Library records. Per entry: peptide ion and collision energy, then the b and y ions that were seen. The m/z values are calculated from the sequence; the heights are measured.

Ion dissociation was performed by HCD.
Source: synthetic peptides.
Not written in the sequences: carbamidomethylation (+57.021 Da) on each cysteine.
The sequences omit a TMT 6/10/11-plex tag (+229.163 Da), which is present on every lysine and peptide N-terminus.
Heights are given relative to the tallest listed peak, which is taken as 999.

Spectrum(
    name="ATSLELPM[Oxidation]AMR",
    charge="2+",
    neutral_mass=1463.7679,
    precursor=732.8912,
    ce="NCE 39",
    mzs=[941.551,844.498,734.369,731.414,621.285,602.371,489.287,432.209,402.255,377.197,306.159,301.207,175.119],
    intensities=[20,569,30,999,20,230,220,40,180,90,50,380,559],
    ann=["b7","b6","y6","b5","y5","b4","b3","y7²⁺","b2","y3","y2","b1","y1"]
)

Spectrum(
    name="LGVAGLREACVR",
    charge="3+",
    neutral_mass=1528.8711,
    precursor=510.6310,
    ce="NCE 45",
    mzs=[1031.542,740.487,634.298,628.853,627.403,594.319,570.381,548.837,516.274,513.319,505.255,499.344,480.756,448.798,434.218,400.276,395.703,343.254,274.187,175.119],
    intensities=[50,80,390,70,569,170,350,120,40,150,430,869,20,120,150,799,20,230,130,999],
    ann=["y9","b6","y5","b10²⁺","b5","y11²⁺","b4","b9²⁺","y9²⁺","b8²⁺","y4","b3","y8²⁺","b7²⁺","y3","b2","y6²⁺","b1","y2","y1"]
)

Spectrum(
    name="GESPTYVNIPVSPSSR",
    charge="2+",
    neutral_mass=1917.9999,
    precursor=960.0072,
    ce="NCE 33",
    mzs=[1744.896,1503.780,1416.748,1218.648,1190.625,1077.541,1055.584,963.498,956.516,864.430,842.473,729.389,701.367,533.268,503.266,446.236,416.234,287.192,262.151,175.119],
    intensities=[110,330,539,240,450,999,220,420,340,639,230,999,440,220,649,450,909,300,100,490],
    ann=["b15","y14","y13","y11","b9","b8","y10","b7","y9","b6","y8","y7","b5","y5","b3","y4","b2","b1","y2","y1"]
)

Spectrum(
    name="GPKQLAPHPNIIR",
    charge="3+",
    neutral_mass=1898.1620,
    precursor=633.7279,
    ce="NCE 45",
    mzs=[1515.932,1158.674,1053.682,1030.616,917.532,869.561,846.494,749.442,644.401,612.383,575.871,527.345,515.330,491.826,435.284,371.255,288.203,287.192,175.119],
    intensities=[40,70,90,90,100,90,370,60,110,490,40,490,50,410,569,80,120,180,999],
    ann=["y11","y10","b6","y9","y8","b4","y7","y6","b8²⁺","y5","b7²⁺","b6²⁺","y4","b5²⁺","b4²⁺","b3²⁺","y2","b1","y1"]
)

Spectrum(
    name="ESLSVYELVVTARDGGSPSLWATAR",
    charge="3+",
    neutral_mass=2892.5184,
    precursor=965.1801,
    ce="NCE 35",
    mzs=[1360.211,1268.164,1249.688,1238.650,1224.648,1217.591,1168.106,1150.619,1145.610,1124.590,1102.564,1089.068,1075.055,1037.535,929.003,908.493,901.489,896.488,745.429,646.361,604.320,559.329,446.245,418.241,359.213,175.119],
    intensities=[413,706,293,258,500,258,672,586,431,276,982,465,637,896,448,413,534,568,689,396,172,258,344,138,775,999],
    ann=["b24²⁺","y24²⁺","b9","b21²⁺","y23²⁺","y12","y22²⁺","b8","b20²⁺","y21²⁺","y11","b19²⁺","y20²⁺","b7","y18²⁺","b6","y8","b14²⁺","b5","b4","y5","b3","b2","y4","b1","y1"]
)

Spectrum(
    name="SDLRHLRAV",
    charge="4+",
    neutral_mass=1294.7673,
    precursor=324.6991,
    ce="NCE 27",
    mzs=[701.414,595.367,545.313,490.293,458.309,432.780,432.229,419.740,376.238,369.891,351.211,345.224,327.198,317.202,298.187,288.856,280.163,229.658,189.123,118.086],
    intensities=[10,30,20,20,240,50,999,50,150,50,160,160,20,80,80,879,20,10,10,20],
    ann=["b4","y5","b3","y8²⁺","y4","y7²⁺","b2","b5²⁺","y6²⁺","b7³⁺","b4²⁺","y3","y8³⁺","b1","y5²⁺","y7³⁺","b5³⁺","y4²⁺","y2","y1"]
)

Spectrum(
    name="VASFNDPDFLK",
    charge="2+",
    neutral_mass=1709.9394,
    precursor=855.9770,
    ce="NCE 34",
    mzs=[1382.715,1335.678,1311.678,1224.646,1222.594,1077.578,1075.526,963.535,960.499,863.446,848.508,751.455,748.419,636.428,634.376,489.360,487.308,400.276,376.276,329.239],
    intensities=[80,40,50,30,60,60,230,60,20,909,999,70,150,579,110,220,320,410,669,599],
    ann=["y10","b10","y9","y8","b9","y7","b8","y6","b7","b6","y5","y4","b5","y3","b4","y2","b3","b2","y1","b1"]
)

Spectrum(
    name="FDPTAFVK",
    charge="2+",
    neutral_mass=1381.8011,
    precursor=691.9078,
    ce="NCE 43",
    mzs=[1007.540,1006.577,908.472,891.550,794.497,761.403,693.450,690.366,622.413,589.318,492.266,475.344,377.239,376.276],
    intensities=[30,20,80,220,40,120,90,70,140,20,999,210,230,400],
    ann=["b7","y7","b6","y6","y5","b5","y4","b4","y3","b3","b2","y2","b1","y1"]
)

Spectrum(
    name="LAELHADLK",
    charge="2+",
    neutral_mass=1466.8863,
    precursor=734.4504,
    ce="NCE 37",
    mzs=[1125.646,1092.625,1054.609,979.541,925.567,864.514,812.483,793.477,675.424,656.418,604.387,563.327,543.334,490.274,489.360,463.287,414.291,406.745,397.242,376.276,343.254],
    intensities=[180,70,90,450,190,140,390,310,480,500,290,30,999,40,889,10,340,70,20,400,430],
    ann=["y8","b8","y7","b7","y6","b6","y5","b5","y4","b4","y3","y8²⁺","b3","b7²⁺","y2","y6²⁺","b2","y5²⁺","b5²⁺","y1","b1"]
)

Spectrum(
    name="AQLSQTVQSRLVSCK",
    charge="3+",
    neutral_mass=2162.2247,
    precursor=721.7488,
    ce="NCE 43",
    mzs=[1305.751,1206.683,1172.647,1085.615,957.557,932.020,867.990,858.488,835.491,814.470,811.448,757.441,722.407,664.878,653.379,629.382,623.338,603.845,542.350,539.816,536.306,429.266,376.276,301.207],
    intensities=[30,20,40,40,80,50,30,240,190,80,50,280,509,70,40,340,589,30,509,30,280,999,480,759],
    ann=["y9","y8","b9","b8","b7","y14²⁺","y13²⁺","b6","y5","b13²⁺","y12²⁺","b5","y4","b10²⁺","y9²⁺","b4","y3","y8²⁺","b3","y7²⁺","y2","b2","y1","b1"]
)

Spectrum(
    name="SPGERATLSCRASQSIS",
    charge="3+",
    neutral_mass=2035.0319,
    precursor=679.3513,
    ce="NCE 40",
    mzs=[1280.626,1209.589,1108.542,995.457,909.460,865.944,860.426,801.915,718.867,644.829,600.319,592.294,564.814,521.298,471.276,464.756,378.714,317.202,219.134,106.050],
    intensities=[180,180,140,220,220,120,659,210,240,220,559,140,420,370,400,150,669,999,170,110],
    ann=["y12","y11","y10","y9","b15²⁺","b14²⁺","y16²⁺","b13²⁺","y13²⁺","b10²⁺","b4","y6","b9²⁺","b8²⁺","b3","b7²⁺","b5²⁺","b1","y2","y1"]
)